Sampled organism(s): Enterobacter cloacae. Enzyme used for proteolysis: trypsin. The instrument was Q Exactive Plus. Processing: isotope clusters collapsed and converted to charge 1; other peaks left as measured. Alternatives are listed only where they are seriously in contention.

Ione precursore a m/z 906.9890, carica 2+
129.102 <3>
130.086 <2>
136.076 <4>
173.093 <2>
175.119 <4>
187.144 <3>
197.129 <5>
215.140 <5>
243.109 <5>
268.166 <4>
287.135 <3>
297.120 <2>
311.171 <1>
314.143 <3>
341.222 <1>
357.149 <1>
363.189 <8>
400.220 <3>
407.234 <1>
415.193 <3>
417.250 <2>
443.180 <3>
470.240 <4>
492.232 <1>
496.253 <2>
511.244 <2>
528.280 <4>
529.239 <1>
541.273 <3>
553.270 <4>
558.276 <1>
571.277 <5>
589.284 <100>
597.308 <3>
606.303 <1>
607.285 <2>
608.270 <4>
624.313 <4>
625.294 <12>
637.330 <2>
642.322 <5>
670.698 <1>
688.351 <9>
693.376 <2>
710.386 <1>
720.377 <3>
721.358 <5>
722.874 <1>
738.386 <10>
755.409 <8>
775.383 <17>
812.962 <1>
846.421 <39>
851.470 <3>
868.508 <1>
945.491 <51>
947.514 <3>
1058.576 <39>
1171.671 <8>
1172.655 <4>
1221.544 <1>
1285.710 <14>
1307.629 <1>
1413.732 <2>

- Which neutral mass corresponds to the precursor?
  Mass (neutral) 1811.963 Da, computed as (m/z − 1.00728) × 2.

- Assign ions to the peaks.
  - 363.189: y3
- 492.232: y4
- 589.284: y5
- 688.351: y6
- 775.383: y7
- 846.421: y8
- 945.491: y9
- 1058.576: y10
- 1171.671: y11
- 1285.710: y12
- 215.140: b2
- 400.220: b4
- 528.280: b5
- 642.322: b6
- 755.409: b7
- 129.102: y1-H2O
- 130.086: y1-NH3
- 571.277: y5-H2O
- 197.129: b2-H2O
- 268.166: b3-H2O
- 624.313: b6-H2O
- 625.294: b6-NH3
- 738.386: b7-NH3
- 851.470: b8-NH3
- 187.144: a2
- 173.093: internal TA
- 243.109: internal NQ
- 287.135: internal TAN
- 314.143: internal ANQ
- 341.222: internal NLI
- 357.149: internal NQN
- 415.193: internal TANQ
- 443.180: internal PESE
- 470.240: internal NQNL
- 1172.655: y11+i

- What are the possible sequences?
  ITANQNLIVASVPESEK - 0.99

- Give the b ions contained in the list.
  b2, b4, b5, b6 and b7.

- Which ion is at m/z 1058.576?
  The peak at m/z 1058.576 is y10: the last 10 residues (IVASVPESEK), charge 1+.

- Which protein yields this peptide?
  Sulfite reductase [NADPH] hemoprotein beta-component (cysI, A0A7H8UEH2), residues 392 to 408.

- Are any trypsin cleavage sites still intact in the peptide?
  None were missed.